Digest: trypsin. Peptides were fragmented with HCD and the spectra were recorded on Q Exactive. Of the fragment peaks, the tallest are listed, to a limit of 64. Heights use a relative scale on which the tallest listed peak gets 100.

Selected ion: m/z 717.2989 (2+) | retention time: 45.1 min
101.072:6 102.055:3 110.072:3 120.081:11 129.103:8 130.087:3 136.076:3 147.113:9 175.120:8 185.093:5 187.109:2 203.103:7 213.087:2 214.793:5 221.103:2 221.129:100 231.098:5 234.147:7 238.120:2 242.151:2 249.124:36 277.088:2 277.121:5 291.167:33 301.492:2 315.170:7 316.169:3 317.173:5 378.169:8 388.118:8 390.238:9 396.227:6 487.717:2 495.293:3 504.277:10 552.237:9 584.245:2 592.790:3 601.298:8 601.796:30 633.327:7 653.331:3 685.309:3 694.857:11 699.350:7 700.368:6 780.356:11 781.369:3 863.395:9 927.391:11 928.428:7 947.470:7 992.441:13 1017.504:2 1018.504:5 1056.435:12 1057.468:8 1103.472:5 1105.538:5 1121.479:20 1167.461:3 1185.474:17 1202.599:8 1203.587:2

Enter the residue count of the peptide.
Residue count: 12.

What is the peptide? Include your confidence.
1. TFEEM[+15.9949]M[+15.9949]ENVGSK [0.99]

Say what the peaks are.
* 102.06 = E immonium
* 120.08 = F immonium
* 129.10 = y1-H2O
* 130.09 = y1-NH3
* 147.11 = y1
* 221.13 = a2
* 234.15 = y2
* 249.12 = b2
* 277.09 = internal EM[+15.9949]
* 277.12 = internal FE
* 291.17 = y3
* 378.17 = b3
* 390.24 = y4
* 504.28 = y5
* 584.25 = y10-H2O++
* 633.33 = y6
* 780.36 = y7
* 863.40 = y8-CH4SO
* 927.39 = y8
* 992.44 = y9-CH4SO
* 1056.44 = y9
* 1121.48 = y10-CH4SO
* 1167.46 = y10-H2O
* 1185.47 = y10

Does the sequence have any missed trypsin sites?
No missed cleavages.

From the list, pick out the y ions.
y1, y2, y3, y4, y5, y6, y7, y8, y9 and y10.

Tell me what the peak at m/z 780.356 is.
Identity of m/z 780.356: y7 - the last 7 residues (MENVGSK), charge 1+.